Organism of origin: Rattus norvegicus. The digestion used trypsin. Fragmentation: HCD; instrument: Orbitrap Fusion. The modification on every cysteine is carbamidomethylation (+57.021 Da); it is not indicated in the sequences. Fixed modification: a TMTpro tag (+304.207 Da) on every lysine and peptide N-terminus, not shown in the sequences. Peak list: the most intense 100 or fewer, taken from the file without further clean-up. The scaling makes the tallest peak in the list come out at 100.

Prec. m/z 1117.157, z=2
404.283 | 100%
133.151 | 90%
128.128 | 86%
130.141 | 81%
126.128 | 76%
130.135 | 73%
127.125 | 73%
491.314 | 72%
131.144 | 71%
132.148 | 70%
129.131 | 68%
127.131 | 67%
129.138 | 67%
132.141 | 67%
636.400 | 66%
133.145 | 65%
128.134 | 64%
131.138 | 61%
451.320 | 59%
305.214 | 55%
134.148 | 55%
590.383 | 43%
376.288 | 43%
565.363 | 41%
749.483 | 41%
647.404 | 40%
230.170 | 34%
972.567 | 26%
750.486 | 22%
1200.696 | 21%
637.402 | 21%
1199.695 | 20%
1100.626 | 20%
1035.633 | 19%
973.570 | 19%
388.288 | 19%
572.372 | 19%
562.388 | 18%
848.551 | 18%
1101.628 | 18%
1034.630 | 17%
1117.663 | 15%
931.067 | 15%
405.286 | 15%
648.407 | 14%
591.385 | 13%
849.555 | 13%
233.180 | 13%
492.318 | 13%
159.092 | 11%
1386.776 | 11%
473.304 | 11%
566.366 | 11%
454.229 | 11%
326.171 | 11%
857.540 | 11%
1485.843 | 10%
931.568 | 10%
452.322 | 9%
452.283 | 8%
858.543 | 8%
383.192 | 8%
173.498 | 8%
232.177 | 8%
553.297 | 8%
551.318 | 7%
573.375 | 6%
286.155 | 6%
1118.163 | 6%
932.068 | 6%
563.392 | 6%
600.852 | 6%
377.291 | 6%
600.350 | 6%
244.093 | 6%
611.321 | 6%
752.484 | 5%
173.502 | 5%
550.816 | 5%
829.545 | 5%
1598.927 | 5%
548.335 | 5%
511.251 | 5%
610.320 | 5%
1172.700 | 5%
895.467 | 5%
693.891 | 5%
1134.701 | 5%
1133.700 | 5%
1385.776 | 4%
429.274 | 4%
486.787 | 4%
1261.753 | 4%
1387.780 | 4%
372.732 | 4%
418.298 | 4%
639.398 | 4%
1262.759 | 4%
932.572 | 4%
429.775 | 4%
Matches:
1. VSVGPLDQVWVIANK (probable)
Mods: only the fixed ones; Theoretical neutral mass: 2232.3127 Da; Matched intensity: 89%; Bonds covered: 13 of 14; Source protein: Tectonin beta-propeller repeat-containing protein 1 (Tecpr1, Q3ZBA0); Protein's organism: Rattus norvegicus
Annotated peaks:
ion	m/z
tag reporter	126.128
tag reporter	127.125
tag reporter	127.131
tag reporter	128.128
tag reporter	128.134
tag reporter	129.131
tag reporter	129.138
tag reporter	130.135
tag reporter	130.141
tag reporter	131.138
tag reporter	131.144
tag reporter	132.141
tag reporter	132.148
tag reporter	133.145
tag reporter	133.151
tag reporter	134.148
imm(W)	159.092
internal-DQ	244.093
internal-VW	286.155
cleaved tag	305.214
internal-PLD	326.171
a1	376.288
a1 iso1	377.291
internal-GPLD	383.192
b1	404.283
b1 iso1	405.286
y1	451.320
y1 iso1	452.322
internal-PLDQ	454.229
b2-H2O	473.304
b2	491.314
b2 iso1	492.318
y2-NH3	548.335
internal-PLDQV	553.297
a3	562.388
a3 iso1	563.392
y2	565.363
y2 iso1	566.366
b3-H2O	572.372
b3-H2O iso1	573.375
b3	590.383
b3 iso1	591.385
y3	636.400
y3 iso1	637.402
b4	647.404
b4 iso1	648.407
y4	749.483
y4 iso1	750.486
a6	829.545
y5	848.551
y5 iso1	849.555
b6	857.540
b6 iso1	858.543
b7	972.567
b7 iso1	973.570
y6	1034.630
y6 iso1	1035.633
b8	1100.626
b8 iso1	1101.628
y7	1133.700
y7 iso1	1134.701
b9	1199.695
b9 iso1	1200.696
y8	1261.753
y8 iso1	1262.759
b10	1385.776